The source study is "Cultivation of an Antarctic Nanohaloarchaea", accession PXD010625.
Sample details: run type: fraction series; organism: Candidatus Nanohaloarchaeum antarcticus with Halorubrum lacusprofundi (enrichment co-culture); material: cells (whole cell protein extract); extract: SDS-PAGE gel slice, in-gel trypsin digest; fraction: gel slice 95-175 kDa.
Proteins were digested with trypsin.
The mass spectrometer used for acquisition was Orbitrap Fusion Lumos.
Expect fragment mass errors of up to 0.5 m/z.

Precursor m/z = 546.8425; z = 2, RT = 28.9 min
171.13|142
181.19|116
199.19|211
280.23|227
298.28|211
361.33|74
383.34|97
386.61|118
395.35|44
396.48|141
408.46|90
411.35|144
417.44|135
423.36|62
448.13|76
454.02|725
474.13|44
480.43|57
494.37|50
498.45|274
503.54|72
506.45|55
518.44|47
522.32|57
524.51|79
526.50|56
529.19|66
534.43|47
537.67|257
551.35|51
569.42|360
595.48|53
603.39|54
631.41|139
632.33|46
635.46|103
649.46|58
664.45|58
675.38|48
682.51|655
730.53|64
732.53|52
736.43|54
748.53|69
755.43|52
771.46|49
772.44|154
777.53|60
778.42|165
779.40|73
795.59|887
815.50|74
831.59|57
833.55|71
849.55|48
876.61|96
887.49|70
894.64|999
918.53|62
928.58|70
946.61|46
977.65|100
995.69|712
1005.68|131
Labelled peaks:
361.33,y3 +TIK
498.45,y4 +H
569.42,y5 +A
682.51,y6 +L
795.59,y7 +I
894.64,y8 +V
995.69,y9 +T
199.19,b2 +PT
298.28,b3 +V
411.35,b4 +I
524.51,b5 +L
595.48,b6 +A
732.53,b7 +H
833.55,b8 +T
417.44,b8++
946.61,b9 +I
480.43,y4-H2O
551.35,y5-H2O
664.45,y6-H2O
777.53,y7-H2O
876.61,y8-H2O
977.65,y9-H2O
181.19,b2-H2O
280.23,b3-H2O
506.45,b5-H2O
815.50,b8-H2O
928.58,b9-H2O
171.13,a2
383.34,a4
537.67,p-H2O++
Likeliest peptide: PTVILAHTIK - secure, 99%
PTMs: none | Calculated mass: 1091.6703 Da | Cleavages seen: 9 of 9 | Observed mass: 1091.670 Da | Cleavage: one end was not made by the enzyme